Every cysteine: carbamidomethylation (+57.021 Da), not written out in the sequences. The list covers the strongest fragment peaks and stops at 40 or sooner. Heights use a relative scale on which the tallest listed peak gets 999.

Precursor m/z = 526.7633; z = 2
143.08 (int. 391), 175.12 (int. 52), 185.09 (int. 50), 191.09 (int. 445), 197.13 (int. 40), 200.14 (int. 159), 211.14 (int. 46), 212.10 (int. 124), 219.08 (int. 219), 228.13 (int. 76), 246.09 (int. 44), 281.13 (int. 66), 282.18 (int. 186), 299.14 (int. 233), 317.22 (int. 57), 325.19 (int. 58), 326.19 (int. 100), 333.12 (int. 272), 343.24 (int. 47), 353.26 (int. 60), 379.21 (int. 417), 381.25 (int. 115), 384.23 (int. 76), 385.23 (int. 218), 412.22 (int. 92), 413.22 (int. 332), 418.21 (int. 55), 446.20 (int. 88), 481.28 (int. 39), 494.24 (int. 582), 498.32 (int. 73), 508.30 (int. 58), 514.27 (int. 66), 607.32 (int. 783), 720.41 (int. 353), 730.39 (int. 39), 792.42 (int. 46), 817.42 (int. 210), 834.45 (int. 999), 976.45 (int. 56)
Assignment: SMNLIDFGR
Probability: 99%
Other possibilities: none found
Modified residues: none; Mass error: -0.0 ppm; Intensity explained: 63%; Cleavages seen: 6 of 8; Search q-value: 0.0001
Assigned peaks: 834.45 -> y(7) | 607.32 -> y(5) | 494.24 -> y(4) | 191.09 -> a(2) | 379.21 -> y(3) | 720.41 -> y(6) | 333.12 -> b(3) | 219.08 -> b(2) | 817.42 -> y(7)-NH3 | 200.14 -> NL-CO internal | 446.20 -> b(4) | 228.13 -> NL internal | 175.12 -> y(1) | 246.09 -> MN internal

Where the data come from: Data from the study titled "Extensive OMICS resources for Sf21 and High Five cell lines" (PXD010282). Organisms in this study: Spodoptera frugiperda and Trichoplusia ni. Sample conditions: strain: High Five; material: cells; extract: tryptic peptides, high pH reversed-phase prefractionated; method: MaxQuant Andromeda peak list, HCD FTMS. Protease: trypsin. Fragment m/z values are singly charged equivalents where a charge could be assigned, and as recorded otherwise.